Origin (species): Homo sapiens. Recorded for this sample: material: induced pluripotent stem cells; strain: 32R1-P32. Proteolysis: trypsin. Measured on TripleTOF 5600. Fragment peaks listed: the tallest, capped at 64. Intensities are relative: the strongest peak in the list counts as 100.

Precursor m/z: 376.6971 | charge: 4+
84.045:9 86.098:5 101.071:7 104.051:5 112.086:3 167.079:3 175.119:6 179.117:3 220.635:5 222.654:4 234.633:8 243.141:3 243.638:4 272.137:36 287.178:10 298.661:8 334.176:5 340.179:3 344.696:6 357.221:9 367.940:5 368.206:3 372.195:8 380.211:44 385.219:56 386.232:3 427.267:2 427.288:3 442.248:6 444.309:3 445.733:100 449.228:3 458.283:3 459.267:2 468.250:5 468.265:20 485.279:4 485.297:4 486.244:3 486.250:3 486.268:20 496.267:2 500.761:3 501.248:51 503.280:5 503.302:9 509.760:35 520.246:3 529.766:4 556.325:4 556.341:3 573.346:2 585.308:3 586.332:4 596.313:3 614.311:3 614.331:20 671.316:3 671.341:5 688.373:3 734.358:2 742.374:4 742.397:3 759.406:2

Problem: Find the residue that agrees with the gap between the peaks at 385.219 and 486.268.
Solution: gap=101.049; residue=threonine (T); residue mass=101.048

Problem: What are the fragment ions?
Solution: 175.12 is y(1) +R | 444.31 is y(3) +LR | 222.65 is y(3)^2 | 573.35 is y(4) +E | 287.18 is y(4)^2 | 688.37 is y(5) +D | 344.70 is y(5)^2 | 759.41 is y(6) +A | 380.21 is y(6)^2 | 445.73 is y(7)^2 +M | 509.76 is y(8)^2 +Q | 340.18 is y(8)^3 | 272.14 is b(2) +RD | 385.22 is b(3) +L | 486.27 is b(4) +T | 243.64 is b(4)^2 | 614.33 is b(5) +Q | 556.33 is y(4)-17 | 671.34 is y(5)-17 | 742.37 is y(6)-17 | 500.76 is y(8)-18^2 | 501.25 is y(8)-17^2 | 468.25 is b(4)-18 | 234.63 is b(4)-18^2 | 596.31 is b(5)-18 | 298.66 is b(5)-18^2 | 357.22 is a(3) | 586.33 is a(5) | 372.20 is precursor-18^4 | 84.05 is imm(E-18) | 86.10 is imm(L/I) | 101.07 is imm(Q) | 104.05 is imm(M) | 112.09 is imm(R-17)

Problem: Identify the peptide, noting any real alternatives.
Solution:
1) RDLTQMADELRR, near certain

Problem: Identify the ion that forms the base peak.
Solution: Identity of m/z 445.733: y(7)^2 - the last 7 residues (MADELRR), charge 2+.

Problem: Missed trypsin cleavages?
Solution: 2, after R1 and R11.